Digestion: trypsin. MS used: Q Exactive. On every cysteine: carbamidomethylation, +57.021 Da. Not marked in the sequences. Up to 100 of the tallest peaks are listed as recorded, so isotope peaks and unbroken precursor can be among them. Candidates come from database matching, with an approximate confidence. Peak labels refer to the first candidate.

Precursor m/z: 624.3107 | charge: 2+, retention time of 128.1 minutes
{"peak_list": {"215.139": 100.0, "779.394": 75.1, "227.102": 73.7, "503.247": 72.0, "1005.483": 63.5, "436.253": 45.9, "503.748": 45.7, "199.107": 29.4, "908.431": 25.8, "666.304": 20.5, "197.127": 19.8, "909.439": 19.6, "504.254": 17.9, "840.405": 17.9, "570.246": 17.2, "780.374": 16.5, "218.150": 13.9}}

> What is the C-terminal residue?
Lysine (K).

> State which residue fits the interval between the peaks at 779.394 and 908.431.
The gap comes to 129.037. The residue that fits is glutamate (E), residue mass 129.043.

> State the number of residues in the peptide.
Length: 11 residues.

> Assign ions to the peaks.
218.15 = y2 +AK, 436.25 = y4 +AF, 666.30 = y6 +DD, 779.39 = y7 +L, 908.43 = y8 +E, 1005.48 = y9 +P, 503.25 = y9++, 215.14 = a2, 199.11 = internal PE-CO, 227.10 = internal PE, 503.75 = y9++ isotope, 504.25 = y9++ 2nd isotope, 909.44 = y8 isotope

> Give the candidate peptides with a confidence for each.
ELPELDDAFAK, 99%

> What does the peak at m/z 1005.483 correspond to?
The ion observed at m/z 1005.483 is y9. It represents the last 9 residues (PELDDAFAK), charge 1+.

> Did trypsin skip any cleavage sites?
No.

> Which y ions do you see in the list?
y2, y4, y6, y7, y8 and y9.